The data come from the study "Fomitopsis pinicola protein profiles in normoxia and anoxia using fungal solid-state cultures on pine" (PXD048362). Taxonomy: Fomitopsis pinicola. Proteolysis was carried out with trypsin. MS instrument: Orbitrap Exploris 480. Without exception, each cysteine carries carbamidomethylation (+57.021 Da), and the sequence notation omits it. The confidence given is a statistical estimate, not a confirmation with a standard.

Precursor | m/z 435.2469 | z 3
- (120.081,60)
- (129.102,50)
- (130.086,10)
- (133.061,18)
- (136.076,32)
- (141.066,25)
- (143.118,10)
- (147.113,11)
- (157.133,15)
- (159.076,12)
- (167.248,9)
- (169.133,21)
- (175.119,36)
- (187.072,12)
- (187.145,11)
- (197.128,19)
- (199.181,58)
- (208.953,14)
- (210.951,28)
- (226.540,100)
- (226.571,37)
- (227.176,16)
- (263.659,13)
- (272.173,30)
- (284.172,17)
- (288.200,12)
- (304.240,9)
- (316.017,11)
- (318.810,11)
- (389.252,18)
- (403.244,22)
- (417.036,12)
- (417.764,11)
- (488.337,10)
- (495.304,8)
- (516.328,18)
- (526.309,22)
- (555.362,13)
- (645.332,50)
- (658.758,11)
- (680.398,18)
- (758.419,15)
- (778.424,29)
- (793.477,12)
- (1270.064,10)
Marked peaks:
y1 +R	175.119
y2 +I	288.200
y3 +T	389.252
y4 +H	526.309
y4++	263.659
b3 +RVF	403.244
b4 +I	516.328
b6 +FD	778.424
b2-NH3++	120.081
a4	488.337
Top hit: RVFIFDHTIR
Posterior probability: 0.99
Modifications: none
Monoisotopic mass: 1302.7197 Da
Error: -0.6 ppm
Matched intensity: 24%
Bond coverage: 6 of 9
Precursor neutral mass: 1302.719 Da